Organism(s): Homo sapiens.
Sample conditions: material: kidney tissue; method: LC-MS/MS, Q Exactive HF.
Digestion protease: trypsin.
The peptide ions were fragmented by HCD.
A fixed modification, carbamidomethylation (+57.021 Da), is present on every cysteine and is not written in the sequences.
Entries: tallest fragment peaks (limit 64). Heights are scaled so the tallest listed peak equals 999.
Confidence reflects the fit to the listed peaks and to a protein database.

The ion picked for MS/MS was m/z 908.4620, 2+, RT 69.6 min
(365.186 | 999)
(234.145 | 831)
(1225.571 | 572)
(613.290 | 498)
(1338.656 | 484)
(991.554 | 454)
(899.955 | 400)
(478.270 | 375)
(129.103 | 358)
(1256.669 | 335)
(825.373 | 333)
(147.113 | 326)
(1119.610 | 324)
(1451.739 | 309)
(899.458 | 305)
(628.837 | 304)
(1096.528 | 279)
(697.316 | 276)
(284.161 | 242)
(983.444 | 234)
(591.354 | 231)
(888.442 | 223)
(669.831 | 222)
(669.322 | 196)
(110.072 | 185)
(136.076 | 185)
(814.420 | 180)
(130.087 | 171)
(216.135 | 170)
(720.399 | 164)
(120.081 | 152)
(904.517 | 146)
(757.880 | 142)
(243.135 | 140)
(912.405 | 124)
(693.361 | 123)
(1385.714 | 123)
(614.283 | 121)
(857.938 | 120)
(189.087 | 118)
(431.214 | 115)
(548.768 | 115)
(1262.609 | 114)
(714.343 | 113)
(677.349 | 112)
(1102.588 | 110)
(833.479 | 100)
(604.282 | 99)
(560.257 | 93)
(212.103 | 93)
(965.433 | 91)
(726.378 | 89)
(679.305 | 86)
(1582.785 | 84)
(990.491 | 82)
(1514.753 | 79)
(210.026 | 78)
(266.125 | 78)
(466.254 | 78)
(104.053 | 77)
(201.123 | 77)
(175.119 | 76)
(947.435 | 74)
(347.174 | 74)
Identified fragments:
147.113: y1+ +K
234.145: y2+ +S
365.186: y3+ +M
478.270: y4+ +I
591.354: y5+ +L
720.399: y6+ +E
833.479: y7+ +L
904.517: y8+ +A
991.554: y9+ +S
1119.610: y10+ +Q
1256.669: y11+ +H
628.837: y11++
1385.714: y12+ +E
693.361: y12++
1514.753: y13+ +E
757.880: y13++
814.420: y14++ +L
857.938: y15++ +S
189.087: b2+ +TS
431.214: b4+ +LE
560.257: b5+ +E
697.316: b6+ +H
825.373: b7+ +Q
912.405: b8+ +S
983.444: b9+ +A
1096.528: b10+ +L
548.768: b10++
1225.571: b11+ +E
613.290: b11++
1338.656: b12+ +L
669.831: b12++
1451.739: b13+ +I
726.378: b13++
1582.785: b14+ +M
129.103: y1-H2O+
130.087: y1-NH3+
216.135: y2-H2O+
347.174: y3-H2O+
1102.588: y10-NH3+
284.161: b3-H2O+
679.305: b6-H2O+
965.433: b9-H2O+
604.282: b11-H2O++
669.322: a6+
899.458: precursor-H2O++
899.955: precursor-NH3++
201.123: SL internal
243.135: LE internal
266.125: HQ internal
104.053: imm M
110.072: imm H
Assignment: TSLEEHQSALELIMSK, very high, 99%
Modifications: none
Precursor mass error: +0.6 ppm
Explained intensity: 89%
Stretches of unproven order: none